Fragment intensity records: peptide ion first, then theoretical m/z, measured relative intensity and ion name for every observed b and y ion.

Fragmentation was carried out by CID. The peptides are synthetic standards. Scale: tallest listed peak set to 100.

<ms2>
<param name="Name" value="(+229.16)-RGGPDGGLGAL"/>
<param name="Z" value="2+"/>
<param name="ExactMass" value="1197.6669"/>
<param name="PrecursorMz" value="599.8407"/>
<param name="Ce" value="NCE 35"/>
<MZ>260.160 356.701 373.245 386.271 413.722 443.293 470.264 487.287 498.775 500.314 534.293 712.394 769.415 813.410 826.437 939.521 996.542</MZ>
<height>1 100 1 2 4 1 13 10 35 2 51 44 1 2 2 3 2</height>
<ion>"y3" "b5^2+" "y4" "b1" "b7^2+" "b2" "b8^2+" "y6" "b9^2+" "b3" "b10^2+" "b5" "b6" "y10" "b7" "b8" "b9"</ion>
</ms2>

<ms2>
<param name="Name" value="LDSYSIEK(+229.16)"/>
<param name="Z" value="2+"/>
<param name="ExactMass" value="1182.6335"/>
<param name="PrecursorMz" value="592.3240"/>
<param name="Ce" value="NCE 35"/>
<MZ>229.118 316.150 353.221 376.276 434.753 478.269 479.214 505.318 566.246 618.402 679.330 705.434 808.372 868.498 955.530</MZ>
<height>3 4 1 32 5 8 4 100 7 32 16 45 10 6 6</height>
<ion>"b2" "b3" "y4^2+" "y1" "y5^2+" "y6^2+" "b4" "y2" "b5" "y3" "b6" "y4" "b7" "y5" "y6"</ion>
</ms2>

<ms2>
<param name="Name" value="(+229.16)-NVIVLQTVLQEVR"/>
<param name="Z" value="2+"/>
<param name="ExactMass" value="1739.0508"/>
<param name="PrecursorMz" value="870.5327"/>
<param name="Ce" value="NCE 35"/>
<MZ>274.187 344.213 403.230 443.282 531.289 556.366 644.373 655.434 743.441 768.518 844.489 896.577 972.547 997.624 1085.631 1096.693 1184.700 1209.777 1297.784 1337.835 1396.852 1466.878 1565.946</MZ>
<height>16 61 6 85 13 100 22 91 15 51 34 29 45 17 85 12 89 18 79 7 25 18 9</height>
<ion>"y2" "b1" "y3" "b2" "y4" "b3" "y5" "b4" "y6" "b5" "y7" "b6" "y8" "b7" "y9" "b8" "y10" "b9" "y11" "b10" "y12" "b11" "b12"</ion>
</ms2>

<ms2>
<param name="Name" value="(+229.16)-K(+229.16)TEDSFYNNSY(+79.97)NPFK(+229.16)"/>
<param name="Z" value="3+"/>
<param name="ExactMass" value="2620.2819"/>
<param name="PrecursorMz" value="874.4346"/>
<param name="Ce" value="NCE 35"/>
<MZ>294.218 344.742 367.724 376.276 409.263 466.776 489.238 510.292 523.344 532.754 583.827 587.428 589.776 620.397 646.797 665.358 688.476 722.380 728.329 734.440 779.401 801.863 817.518 822.917 845.379 932.545 944.432 967.414 977.469 1001.453 1017.938 1019.577 1049.980 1064.502 1123.514 1166.646 1178.544 1292.587 1329.709 1443.752 1455.651 1557.795 1602.719 1689.751</MZ>
<height>2 3 1 39 6 61 5 9 13 2 15 5 5 100 3 16 5 31 4 43 50 2 5 34 4 16 17 2 16 46 1 4 10 18 12 9 13 6 7 5 7 1 1 14</height>
<ion>"b1^2+" "b2^2+" "y4^2+" "y1" "b3^2+" "b4^2+" "y5^2+" "b5^2+" "y2" "y6^2+" "b6^2+" "b1" "y7^2+" "y3" "y8^2+" "b7^2+" "b2" "b8^2+" "y9^2+" "y4" "b9^2+" "y10^2+" "b3" "b10^2+" "y11^2+" "b4" "b11^2+" "y13^2+" "y5" "b12^2+" "y14^2+" "b5" "b13^2+" "y6" "b14^2+" "b6" "y7" "y8" "b7" "b8" "y9" "b9" "y10" "y11"</ion>
</ms2>